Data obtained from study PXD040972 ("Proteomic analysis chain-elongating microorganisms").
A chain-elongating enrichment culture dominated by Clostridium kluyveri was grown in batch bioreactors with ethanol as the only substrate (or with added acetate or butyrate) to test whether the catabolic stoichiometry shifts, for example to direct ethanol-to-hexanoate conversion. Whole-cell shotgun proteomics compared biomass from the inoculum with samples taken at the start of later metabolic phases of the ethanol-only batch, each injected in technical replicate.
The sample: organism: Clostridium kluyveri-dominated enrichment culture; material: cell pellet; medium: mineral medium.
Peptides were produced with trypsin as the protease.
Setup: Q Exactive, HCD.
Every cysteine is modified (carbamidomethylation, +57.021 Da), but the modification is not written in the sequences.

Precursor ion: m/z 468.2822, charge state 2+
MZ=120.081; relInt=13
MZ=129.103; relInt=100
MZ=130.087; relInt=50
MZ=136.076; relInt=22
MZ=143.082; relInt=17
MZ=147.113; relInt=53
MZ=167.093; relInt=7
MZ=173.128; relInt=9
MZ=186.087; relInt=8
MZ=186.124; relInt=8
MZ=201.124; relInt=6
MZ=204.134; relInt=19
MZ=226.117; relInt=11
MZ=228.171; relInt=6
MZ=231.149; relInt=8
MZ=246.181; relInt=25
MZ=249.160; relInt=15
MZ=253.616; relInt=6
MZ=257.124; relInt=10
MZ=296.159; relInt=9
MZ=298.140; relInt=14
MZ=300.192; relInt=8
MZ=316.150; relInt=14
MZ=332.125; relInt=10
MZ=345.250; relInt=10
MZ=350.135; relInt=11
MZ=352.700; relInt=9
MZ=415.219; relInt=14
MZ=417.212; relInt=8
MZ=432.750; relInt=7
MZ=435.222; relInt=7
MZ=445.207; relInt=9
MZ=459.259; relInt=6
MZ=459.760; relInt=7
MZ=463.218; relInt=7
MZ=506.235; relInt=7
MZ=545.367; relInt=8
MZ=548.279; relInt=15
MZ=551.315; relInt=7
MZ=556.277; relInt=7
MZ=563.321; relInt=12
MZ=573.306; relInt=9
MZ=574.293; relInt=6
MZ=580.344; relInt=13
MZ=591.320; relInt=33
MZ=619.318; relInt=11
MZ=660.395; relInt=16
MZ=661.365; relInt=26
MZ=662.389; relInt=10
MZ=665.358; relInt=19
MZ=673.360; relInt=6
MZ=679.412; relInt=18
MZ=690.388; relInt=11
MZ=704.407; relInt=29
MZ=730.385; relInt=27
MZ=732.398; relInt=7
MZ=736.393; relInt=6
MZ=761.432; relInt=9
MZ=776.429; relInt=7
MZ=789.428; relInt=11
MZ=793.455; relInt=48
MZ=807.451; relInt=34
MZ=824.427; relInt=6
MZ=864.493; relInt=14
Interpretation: KFDSIVVK (high, 99%)
Modifications: none
Theoretical neutral mass: 934.5488 Da
Bond coverage: 6 of 7
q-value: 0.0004
Precursor neutral mass: 934.550 Da
Ion assignments: Imm-F = 120.081; y1-H2O = 129.103; y1-NH3 = 130.087; y1 = 147.113; y2-H2O = 228.171; y2 = 246.181; b5 2+ = 296.159; internal DSI-H2O = 298.140; internal SIV = 300.192; internal DSI = 316.150; internal FDS-H2O = 332.125; y3 = 345.250; internal FDS = 350.135; internal DSIV = 415.219; internal FDSI = 463.218; y5 = 545.367; a5 = 563.321; b5-H2O = 573.306; b5-NH3 = 574.293; b5 = 591.320; y6 = 660.395; a6 = 662.389; b6-NH3 = 673.360; b6 = 690.388; y7 = 807.451